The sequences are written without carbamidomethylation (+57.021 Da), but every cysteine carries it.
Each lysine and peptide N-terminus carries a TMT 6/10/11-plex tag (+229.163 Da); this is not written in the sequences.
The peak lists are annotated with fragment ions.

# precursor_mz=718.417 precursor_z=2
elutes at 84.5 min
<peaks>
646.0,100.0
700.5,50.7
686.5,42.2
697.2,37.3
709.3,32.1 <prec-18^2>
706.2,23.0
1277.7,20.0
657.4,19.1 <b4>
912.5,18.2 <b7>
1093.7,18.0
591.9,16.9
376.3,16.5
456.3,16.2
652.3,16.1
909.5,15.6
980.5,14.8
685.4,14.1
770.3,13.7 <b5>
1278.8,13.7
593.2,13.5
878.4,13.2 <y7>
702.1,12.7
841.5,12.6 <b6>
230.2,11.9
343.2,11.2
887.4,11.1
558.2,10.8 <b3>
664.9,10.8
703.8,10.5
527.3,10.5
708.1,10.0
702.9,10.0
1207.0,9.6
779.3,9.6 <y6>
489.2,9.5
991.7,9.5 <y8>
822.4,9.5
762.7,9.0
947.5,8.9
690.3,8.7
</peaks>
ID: SQIVIAAWYR
Probability correct: 0.99
Monoisotopic mass: 1434.8186 Da; Intensity explained: 19%; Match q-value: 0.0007; Organism: Homo sapiens; Measured neutral mass: 1434.819 Da

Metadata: The specimen is from Homo sapiens. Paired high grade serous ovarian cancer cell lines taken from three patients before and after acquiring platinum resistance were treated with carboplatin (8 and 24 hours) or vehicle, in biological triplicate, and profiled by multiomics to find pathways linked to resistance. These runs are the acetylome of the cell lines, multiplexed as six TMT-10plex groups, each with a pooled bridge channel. Recorded for this sample: material: cells; health: high grade serous ovarian cancer; extract: acetyl-lysine peptide enrichment (acetylome); multiplexed conditions: cell line pairs (platinum-sensitive and resistant), carboplatin 8 h, 24 h or vehicle, plus bridge channel. Enzyme: trypsin. Data were collected with CID fragmentation on Orbitrap Fusion. Expect fragment mass errors of up to 0.5 m/z.